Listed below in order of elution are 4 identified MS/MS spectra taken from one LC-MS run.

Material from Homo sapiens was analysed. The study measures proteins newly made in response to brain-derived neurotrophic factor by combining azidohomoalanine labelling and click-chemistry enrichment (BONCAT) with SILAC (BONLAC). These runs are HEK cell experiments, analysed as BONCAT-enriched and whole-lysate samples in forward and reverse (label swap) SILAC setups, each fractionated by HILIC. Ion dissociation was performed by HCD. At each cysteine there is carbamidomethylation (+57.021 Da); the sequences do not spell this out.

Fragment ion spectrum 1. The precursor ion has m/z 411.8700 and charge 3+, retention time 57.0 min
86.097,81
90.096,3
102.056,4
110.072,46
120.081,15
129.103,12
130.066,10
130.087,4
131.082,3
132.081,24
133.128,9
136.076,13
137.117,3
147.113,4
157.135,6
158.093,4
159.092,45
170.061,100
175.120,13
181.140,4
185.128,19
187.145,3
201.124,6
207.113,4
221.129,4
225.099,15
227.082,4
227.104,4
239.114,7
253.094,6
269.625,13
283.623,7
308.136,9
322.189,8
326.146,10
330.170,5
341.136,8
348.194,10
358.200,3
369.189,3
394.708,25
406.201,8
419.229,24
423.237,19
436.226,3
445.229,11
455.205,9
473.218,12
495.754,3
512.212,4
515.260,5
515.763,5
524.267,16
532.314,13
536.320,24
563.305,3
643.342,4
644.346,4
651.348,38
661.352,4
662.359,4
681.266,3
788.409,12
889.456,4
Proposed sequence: WGTTHDLTFR
Estimated probability: 90%
Competing matches: -
Mass error: -4.6 ppm
Explained intensity: 52%
Bond coverage: 9 of 9
Identified fragments: 86.10: imm(L/I) | 110.07: imm(H) | 120.08: imm(F) | 158.09: y1-NH3 | 159.09: imm(W) | 175.12: y1 | 225.10: internal-HD-CO | 239.11: internal-TH | 253.09: internal-HD | 322.19: y2 | 330.17: internal-DLT | 394.71: y6++ | 406.20: p-NH3+++ | 423.24: y3 | 436.23: y7-H2O++ | 445.23: y7++ | 495.75: y8++ | 515.26: y9-H2O++ | 515.76: y9-H2O++ 13C | 524.27: y9++ | 536.32: y4 | 651.35: y5 | 788.41: y6 | 889.46: y7

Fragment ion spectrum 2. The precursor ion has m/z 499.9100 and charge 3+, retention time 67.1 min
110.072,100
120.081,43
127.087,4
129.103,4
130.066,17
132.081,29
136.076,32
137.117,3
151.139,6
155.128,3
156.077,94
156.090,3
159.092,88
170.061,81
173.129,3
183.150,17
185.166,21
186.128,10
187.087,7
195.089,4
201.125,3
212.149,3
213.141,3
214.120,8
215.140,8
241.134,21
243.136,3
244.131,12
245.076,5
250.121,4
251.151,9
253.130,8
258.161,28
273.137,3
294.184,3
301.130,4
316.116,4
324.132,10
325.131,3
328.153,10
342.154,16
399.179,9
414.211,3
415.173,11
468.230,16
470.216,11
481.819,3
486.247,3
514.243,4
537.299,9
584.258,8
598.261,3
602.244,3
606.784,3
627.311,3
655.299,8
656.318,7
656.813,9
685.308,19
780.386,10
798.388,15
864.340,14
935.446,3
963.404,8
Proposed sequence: WVNYHLTNAGWH
Estimated probability: 99%
Competing matches: -
Mass error: +8.8 ppm
Explained intensity: 55%
Bond coverage: 10 of 11
Identified fragments: 110.07: imm(H) | 136.08: imm(Y) | 156.08: y1 | 159.09: imm(W) | 214.12: internal-VN | 215.14: internal-LT | 251.15: internal-HL | 258.16: a2 | 273.14: internal-YH-CO | 301.13: internal-YH | 342.15: y2 | 399.18: y3 | 415.17: internal-NYH | 468.23: y8++ | 470.22: y4 | 514.24: internal-VNYH | 584.26: y5 | 606.78: y10++ | 656.32: y11++ | 685.31: y6 | 780.39: y7-H2O | 798.39: y7 | 935.45: y8

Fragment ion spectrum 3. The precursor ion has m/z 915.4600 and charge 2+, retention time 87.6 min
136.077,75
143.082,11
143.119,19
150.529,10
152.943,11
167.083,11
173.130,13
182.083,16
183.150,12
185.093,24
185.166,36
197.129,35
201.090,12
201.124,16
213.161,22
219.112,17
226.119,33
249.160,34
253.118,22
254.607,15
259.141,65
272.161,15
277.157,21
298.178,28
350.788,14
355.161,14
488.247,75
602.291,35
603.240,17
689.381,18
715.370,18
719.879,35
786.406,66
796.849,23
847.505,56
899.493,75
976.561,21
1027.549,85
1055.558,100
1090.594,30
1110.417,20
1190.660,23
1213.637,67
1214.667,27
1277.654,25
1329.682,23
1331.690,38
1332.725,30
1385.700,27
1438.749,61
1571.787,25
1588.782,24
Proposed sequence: YLDPQWQLALNPSER
Estimated probability: 90%
Competing matches: -
Mass error: -2.9 ppm
Explained intensity: 47%
Bond coverage: 9 of 14
Identified fragments: 136.08: imm(Y) | 167.08: internal-PS-H2O | 185.09: internal-PS | 226.12: internal-PQ | 249.16: a2 | 259.14: b2-H2O | 277.16: b2 | 488.25: y4 | 602.29: y5 | 715.37: y6 | 719.88: y12++ | 786.41: y7 | 899.49: y8 | 1027.55: y9 | 1213.64: y10 | 1438.75: y12

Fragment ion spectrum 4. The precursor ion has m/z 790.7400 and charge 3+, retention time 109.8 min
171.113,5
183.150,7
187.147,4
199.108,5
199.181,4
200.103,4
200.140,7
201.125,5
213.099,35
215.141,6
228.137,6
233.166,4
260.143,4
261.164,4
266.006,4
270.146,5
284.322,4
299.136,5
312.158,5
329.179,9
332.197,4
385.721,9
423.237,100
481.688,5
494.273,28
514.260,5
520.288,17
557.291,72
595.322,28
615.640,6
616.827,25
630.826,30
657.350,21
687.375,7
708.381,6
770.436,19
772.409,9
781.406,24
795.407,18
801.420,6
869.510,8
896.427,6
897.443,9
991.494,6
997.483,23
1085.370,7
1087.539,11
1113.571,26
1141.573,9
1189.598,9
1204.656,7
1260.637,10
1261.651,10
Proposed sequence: PTAIHHIVEDFLTDWTAPIGH
Estimated probability: 99%
Competing matches: -
Mass error: +7.5 ppm
Explained intensity: 74%
Bond coverage: 15 of 20
Identified fragments: 171.11: a2 | 187.15: internal-LT-CO | 199.11: b2 | 213.10: y2 | 215.14: internal-LT | 270.15: b3 | 329.18: b6++ | 385.72: b7++ | 423.24: y4 | 494.27: y5 | 520.29: b5 | 557.29: b10++ | 595.32: y6 | 630.83: b11++ | 657.35: b6 | 687.38: b12++ | 770.44: b7 | 781.41: y7 | 795.41: b14++ | 869.51: b8 | 896.43: y8 | 997.48: y9 | 1113.57: b10 | 1260.64: b11 | 1261.65: b11 13C